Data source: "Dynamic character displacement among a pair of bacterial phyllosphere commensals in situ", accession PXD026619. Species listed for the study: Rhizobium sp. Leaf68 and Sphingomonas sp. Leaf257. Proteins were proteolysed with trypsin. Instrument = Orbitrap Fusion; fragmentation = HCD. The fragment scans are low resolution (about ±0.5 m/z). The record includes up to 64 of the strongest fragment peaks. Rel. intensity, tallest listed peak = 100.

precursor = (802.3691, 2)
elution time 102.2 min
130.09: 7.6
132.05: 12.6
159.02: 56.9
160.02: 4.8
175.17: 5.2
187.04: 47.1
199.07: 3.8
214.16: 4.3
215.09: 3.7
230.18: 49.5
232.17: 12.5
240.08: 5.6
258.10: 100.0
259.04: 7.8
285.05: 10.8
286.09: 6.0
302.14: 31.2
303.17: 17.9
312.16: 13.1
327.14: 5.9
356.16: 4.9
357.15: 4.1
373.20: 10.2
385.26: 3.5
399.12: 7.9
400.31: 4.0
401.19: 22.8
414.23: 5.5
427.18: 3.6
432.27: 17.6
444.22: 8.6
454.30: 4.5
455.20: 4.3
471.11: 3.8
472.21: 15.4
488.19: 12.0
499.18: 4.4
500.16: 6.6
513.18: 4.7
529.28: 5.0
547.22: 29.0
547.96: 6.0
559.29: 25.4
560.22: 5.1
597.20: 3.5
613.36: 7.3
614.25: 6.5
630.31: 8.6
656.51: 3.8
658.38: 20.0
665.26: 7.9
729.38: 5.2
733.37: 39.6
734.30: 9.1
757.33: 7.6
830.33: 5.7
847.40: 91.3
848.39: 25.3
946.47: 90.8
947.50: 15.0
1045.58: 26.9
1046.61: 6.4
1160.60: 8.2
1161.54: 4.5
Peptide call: AWWDVVNWDEAGR (secure, 99%)
PTMs: none | Elemental formula: C74H98N20O21 | Calculated monoisotopic mass: 1602.7215 Da | Precursor mass error: +1.3 ppm | Backbone bonds with an ion: 11 of 12 | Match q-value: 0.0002 | Order not shown by the fragments: A1-W2
Marked peaks:
130.09: 7.6 unassigned
132.05: 12.6 unassigned
159.02: 56.9 immonium W
160.02: 4.8 unassigned
175.17: 5.2 y1
187.04: 47.1 unassigned
199.07: 3.8 unassigned
214.16: 4.3 y2-18
215.09: 3.7 unassigned
230.18: 49.5 a2
232.17: 12.5 y2
240.08: 5.6 b2-18
258.10: 100.0 b2
259.04: 7.8 unassigned
285.05: 10.8 unassigned
286.09: 6.0 unassigned
302.14: 31.2 unassigned
303.17: 17.9 y3
312.16: 13.1 unassigned
327.14: 5.9 unassigned
356.16: 4.9 unassigned
357.15: 4.1 unassigned
373.20: 10.2 unassigned
385.26: 3.5 unassigned
399.12: 7.9 unassigned
400.31: 4.0 unassigned
401.19: 22.8 unassigned
414.23: 5.5 y4-18
427.18: 3.6 unassigned
432.27: 17.6 y4
444.22: 8.6 b3
454.30: 4.5 unassigned
455.20: 4.3 unassigned
471.11: 3.8 unassigned
472.21: 15.4 unassigned
488.19: 12.0 unassigned
499.18: 4.4 unassigned
500.16: 6.6 unassigned
513.18: 4.7 unassigned
529.28: 5.0 y5-18
547.22: 29.0 y5
547.96: 6.0 unassigned
559.29: 25.4 b4
560.22: 5.1 b4 M+1
597.20: 3.5 unassigned
613.36: 7.3 unassigned
614.25: 6.5 unassigned
630.31: 8.6 a5
656.51: 3.8 unassigned
658.38: 20.0 b5
665.26: 7.9 unassigned
729.38: 5.2 a6
733.37: 39.6 y6
734.30: 9.1 y6 M+1
757.33: 7.6 b6
830.33: 5.7 y7-17
847.40: 91.3 y7
848.39: 25.3 y7 M+1
946.47: 90.8 y8
947.50: 15.0 y8 M+1
1045.58: 26.9 y9
1046.61: 6.4 y9 M+1
1160.60: 8.2 y10
1161.54: 4.5 y10 M+1